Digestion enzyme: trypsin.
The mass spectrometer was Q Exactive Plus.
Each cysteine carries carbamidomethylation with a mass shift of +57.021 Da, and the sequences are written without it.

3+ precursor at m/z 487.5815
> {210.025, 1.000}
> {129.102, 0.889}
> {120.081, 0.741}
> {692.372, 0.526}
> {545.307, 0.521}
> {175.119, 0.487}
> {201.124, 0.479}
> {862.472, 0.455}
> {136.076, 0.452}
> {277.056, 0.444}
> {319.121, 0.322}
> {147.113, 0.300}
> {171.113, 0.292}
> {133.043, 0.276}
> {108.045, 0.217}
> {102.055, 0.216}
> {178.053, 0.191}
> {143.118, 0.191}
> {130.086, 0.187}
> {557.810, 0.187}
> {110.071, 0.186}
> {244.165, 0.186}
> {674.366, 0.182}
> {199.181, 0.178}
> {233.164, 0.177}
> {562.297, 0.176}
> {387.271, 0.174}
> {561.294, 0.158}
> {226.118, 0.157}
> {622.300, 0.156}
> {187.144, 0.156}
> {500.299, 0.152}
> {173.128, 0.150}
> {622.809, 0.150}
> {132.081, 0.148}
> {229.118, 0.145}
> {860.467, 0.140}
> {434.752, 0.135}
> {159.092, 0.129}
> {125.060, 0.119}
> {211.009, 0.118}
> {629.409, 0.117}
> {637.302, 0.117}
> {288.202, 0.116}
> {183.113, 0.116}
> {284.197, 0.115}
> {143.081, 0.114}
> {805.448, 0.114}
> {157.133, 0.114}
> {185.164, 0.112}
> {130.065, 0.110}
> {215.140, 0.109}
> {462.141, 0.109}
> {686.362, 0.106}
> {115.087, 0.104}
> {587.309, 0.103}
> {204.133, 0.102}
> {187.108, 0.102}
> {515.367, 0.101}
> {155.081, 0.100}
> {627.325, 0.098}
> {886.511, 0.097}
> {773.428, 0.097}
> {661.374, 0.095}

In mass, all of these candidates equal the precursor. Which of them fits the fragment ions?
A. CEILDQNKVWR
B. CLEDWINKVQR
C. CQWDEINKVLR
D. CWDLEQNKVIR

Candidate D. Matched b and y ions per candidate: 1 for A, 1 for B, 5 for C and 9 for D.

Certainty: near certain, 99%
Annotation: 175.119 is y1; 288.202 is y2; 387.271 is y3; 515.367 is y4; 629.409 is y5; 886.511 is y7; 500.299 is y8++; 557.810 is y9++; 462.141 is b3; 434.752 is y7-H2O++; 133.043 is a1; 319.121 is a2; 102.055 is Imm-E; 159.092 is Imm-W